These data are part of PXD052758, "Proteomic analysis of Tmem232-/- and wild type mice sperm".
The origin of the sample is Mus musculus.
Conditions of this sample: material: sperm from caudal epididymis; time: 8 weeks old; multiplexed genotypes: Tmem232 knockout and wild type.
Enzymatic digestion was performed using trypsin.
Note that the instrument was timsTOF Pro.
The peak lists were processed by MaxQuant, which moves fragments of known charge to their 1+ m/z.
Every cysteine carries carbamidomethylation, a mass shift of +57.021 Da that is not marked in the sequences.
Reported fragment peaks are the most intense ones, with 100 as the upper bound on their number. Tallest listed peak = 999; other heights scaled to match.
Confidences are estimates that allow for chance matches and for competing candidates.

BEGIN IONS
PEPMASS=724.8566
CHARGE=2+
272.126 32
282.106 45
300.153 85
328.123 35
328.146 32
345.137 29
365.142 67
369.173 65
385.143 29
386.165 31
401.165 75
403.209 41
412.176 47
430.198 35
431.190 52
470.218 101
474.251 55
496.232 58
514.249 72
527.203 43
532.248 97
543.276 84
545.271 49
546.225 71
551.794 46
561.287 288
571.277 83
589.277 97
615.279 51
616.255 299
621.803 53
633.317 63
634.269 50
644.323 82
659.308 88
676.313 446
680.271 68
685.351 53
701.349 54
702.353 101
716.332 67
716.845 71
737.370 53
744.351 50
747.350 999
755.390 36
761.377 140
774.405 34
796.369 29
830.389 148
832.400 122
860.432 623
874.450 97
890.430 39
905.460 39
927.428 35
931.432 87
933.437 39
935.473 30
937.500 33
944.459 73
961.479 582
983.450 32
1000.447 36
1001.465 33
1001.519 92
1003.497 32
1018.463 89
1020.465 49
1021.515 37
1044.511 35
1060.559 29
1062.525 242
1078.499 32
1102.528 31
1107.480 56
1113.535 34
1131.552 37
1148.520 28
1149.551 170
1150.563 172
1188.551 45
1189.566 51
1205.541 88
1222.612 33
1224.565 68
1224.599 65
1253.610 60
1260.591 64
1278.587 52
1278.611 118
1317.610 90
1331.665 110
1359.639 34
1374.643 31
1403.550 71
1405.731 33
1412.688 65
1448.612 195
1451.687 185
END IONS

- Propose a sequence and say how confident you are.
  GLESTTLADKDGEI, 0.99

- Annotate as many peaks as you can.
  747.350 is y7, 860.432 is y8, 961.479 is y9, 676.313 is y6, 561.287 is y5, 1062.525 is y10, 1150.563 is y11 M+1, 1149.551 is y11, 1278.611 is y12, 470.218 is b5-H2O, 589.277 is b6, 1317.610 is b13, 659.308 is b13^2+, 300.153 is b3, 543.276 is y5-H2O, 571.277 is b6-H2O, 944.459 is y9-NH3, 716.332 is parent-NH3^2+, 369.173 is b4-H2O, 1260.591 is y12-H2O, 1188.551 is b12, 1131.552 is b11, 755.390 is b8-H2O, 1044.511 is y10-H2O, 1113.535 is b11-H2O, 1374.643 is y13-NH3